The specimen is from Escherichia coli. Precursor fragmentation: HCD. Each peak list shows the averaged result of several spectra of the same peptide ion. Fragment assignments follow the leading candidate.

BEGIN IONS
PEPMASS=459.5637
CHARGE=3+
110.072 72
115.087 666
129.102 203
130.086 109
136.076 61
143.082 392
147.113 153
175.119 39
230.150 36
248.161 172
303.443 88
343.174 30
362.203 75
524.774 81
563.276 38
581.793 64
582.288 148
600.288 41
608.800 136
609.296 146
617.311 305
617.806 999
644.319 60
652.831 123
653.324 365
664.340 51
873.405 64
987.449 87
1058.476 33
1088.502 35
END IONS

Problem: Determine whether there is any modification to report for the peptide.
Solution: Yes. Mods: deamidation on N7.

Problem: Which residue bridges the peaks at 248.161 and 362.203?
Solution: The gap comes to 114.042. The residue that fits is asparagine (N), residue mass 114.043.

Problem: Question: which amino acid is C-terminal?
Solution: Residue: lysine (K).

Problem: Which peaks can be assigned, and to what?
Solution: 147.113 y1+, 248.161 y2+, 362.203 y3+, 563.276 y5+, 524.774 y9++, 582.288 y10++, 617.806 y11++, 653.324 y12++, 143.082 b2+, 129.102 y1-H2O+, 130.086 y1-NH3+, 230.150 y2-H2O+, 608.800 y11-H2O++, 609.296 y11-NH3++, 644.319 y12-H2O++, 115.087 a2+, 343.174 internal ADR

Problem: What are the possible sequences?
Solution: AAADRLN(deam)TSNNTK
Confidence: 95%

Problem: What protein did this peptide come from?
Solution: Endolytic peptidoglycan transglycosylase RlpA (rlpA, P10100), residues 151 to 163.

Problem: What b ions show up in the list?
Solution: b2.